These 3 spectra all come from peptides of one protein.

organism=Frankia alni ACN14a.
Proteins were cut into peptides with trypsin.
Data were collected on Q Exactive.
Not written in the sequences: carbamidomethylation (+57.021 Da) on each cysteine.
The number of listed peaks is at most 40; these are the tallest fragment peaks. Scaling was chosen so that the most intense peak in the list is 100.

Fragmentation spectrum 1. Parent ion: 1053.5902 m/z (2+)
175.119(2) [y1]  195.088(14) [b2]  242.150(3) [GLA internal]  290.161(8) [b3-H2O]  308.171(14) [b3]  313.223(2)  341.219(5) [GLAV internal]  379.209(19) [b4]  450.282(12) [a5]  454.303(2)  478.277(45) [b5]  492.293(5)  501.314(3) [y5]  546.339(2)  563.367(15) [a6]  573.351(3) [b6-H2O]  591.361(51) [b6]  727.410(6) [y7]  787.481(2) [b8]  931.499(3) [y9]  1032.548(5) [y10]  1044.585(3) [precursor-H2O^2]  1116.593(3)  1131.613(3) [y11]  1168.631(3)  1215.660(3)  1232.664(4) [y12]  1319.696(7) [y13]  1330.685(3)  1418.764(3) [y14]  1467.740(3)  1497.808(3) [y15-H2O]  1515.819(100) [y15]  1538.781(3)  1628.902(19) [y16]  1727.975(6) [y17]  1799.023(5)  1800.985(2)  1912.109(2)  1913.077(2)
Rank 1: HGLAVIPVSTVTGFPEVLGGR (confident)
Probable second peptide in the scan: LTLEIAHDVGVLTEDDIVR [z=2] - y10 1116.593, y11 1215.660, y12 1330.685, y13 1467.740, y14 1538.781

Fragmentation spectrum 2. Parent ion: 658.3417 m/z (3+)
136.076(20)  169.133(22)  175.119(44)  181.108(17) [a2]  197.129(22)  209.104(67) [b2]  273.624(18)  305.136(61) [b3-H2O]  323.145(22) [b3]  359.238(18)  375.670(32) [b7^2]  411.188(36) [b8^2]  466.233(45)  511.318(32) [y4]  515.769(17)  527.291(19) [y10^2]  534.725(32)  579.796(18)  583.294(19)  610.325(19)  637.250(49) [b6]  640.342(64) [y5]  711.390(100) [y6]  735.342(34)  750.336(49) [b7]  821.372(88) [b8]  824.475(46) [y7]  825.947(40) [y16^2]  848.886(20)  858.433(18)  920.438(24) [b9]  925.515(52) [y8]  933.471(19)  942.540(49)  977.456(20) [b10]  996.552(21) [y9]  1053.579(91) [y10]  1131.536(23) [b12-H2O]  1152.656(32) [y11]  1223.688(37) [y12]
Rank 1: HANPCGIAVGATIAEAHRK (confident)

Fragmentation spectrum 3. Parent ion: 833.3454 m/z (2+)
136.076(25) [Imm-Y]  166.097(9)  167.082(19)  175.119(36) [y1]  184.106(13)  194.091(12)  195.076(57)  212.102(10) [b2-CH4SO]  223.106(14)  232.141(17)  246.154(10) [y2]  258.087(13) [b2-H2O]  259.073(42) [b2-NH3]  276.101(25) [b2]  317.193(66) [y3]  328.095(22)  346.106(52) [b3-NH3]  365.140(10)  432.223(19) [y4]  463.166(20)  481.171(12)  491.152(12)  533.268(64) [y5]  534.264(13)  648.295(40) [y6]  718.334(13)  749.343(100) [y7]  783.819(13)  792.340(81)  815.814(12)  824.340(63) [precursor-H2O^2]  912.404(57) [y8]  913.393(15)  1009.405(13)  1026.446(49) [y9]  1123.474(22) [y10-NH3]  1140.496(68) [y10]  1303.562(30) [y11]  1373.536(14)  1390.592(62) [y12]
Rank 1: QM(ox)SYNNYTDTDAAR (confident)

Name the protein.
Bifunctional purine biosynthesis protein PurH (purH, Q0RRJ4).

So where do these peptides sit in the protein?
HGLAVIPVSTVTGFPEVLGGR (71-91), QMSYNNYTDTDAAR (280-293), HANPCGIAVGATIAEAHRK (309-327).

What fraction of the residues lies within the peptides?
The covered part amounts to 54 of 548 residues (10%).